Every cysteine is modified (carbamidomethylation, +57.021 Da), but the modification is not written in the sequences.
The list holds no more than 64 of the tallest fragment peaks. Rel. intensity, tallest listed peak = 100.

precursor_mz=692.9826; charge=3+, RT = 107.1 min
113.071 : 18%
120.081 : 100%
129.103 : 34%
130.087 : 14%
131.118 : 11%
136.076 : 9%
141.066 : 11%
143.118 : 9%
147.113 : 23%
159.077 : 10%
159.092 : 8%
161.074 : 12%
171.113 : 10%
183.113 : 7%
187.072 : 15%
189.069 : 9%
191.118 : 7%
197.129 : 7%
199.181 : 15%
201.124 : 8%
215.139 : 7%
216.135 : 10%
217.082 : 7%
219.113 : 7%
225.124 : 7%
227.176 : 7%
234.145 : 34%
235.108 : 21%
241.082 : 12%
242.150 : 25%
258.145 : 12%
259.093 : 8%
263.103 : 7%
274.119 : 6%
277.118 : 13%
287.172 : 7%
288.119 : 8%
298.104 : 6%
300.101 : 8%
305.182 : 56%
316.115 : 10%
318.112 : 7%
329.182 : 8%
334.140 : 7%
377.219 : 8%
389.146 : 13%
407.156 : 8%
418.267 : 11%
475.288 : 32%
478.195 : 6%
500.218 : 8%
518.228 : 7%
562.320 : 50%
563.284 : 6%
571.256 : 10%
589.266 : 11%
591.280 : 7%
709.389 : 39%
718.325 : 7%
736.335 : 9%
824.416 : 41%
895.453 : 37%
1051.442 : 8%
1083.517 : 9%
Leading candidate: LGMTDAFEEGMADFSGIASK
Match confidence: very high
Monoisotopic mass: 2075.9180 Da; Explained intensity: 85%; Cleavages seen: 15 of 19; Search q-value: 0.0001; Protein match: NK13 (Serpinb6b, O08804); Organism: Mus musculus; Order not fixed by the main ion series: L1-G2, M3-D5
Labelled peaks: [(120.081, "immonium F"), (129.103, "y1-H2O"), (130.087, "y1-NH3"), (141.066, "int. AS-H2O"), (143.118, "a2"), (147.113, "y1"), (159.077, "int. AS"), (161.074, "int. GM-CO"), (171.113, "b2"), (187.072, "int. DA"), (189.069, "int. GM"), (191.118, "int. AF-CO"), (201.124, "y4-NH3²⁺"), (216.135, "y2-H2O"), (217.082, "int. TD"), (219.113, "int. AF"), (234.145, "y2"), (235.108, "int. FS"), (241.082, "int. EE-H2O"), (242.150, "int. GIA"), (258.145, "int. SGI"), (259.093, "int. EE"), (263.103, "int. DF"), (277.118, "int. FE"), (287.172, "y3-H2O"), (288.119, "int. TDA"), (298.104, "int. EEG-H2O"), (300.101, "int. EGM-H2O"), (305.182, "y3"), (316.115, "int. EEG"), (318.112, "int. EGM"), (329.182, "int. SGIA"), (334.140, "int. DAF"), (407.156, "int. DFSG"), (418.267, "y4"), (475.288, "y5"), (500.218, "b5-H2O"), (518.228, "b5"), (562.320, "y6"), (571.256, "b6-H2O"), (589.266, "b6"), (709.389, "y7"), (718.325, "b7-H2O"), (736.335, "b7"), (824.416, "y8"), (895.453, "y9"), (1051.442, "b10"), (1083.517, "y11")]

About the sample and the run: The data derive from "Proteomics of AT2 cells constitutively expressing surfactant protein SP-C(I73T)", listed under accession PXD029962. The sample material stems from Mus musculus. Recorded for this sample: strain: C57BL/6J; material: isolated lung alveolar type 2 cells; genotype: wild type (WT/CreERT). Cleavage enzyme: trypsin. Mass spectrometer Q Exactive HF, fragmentation HCD.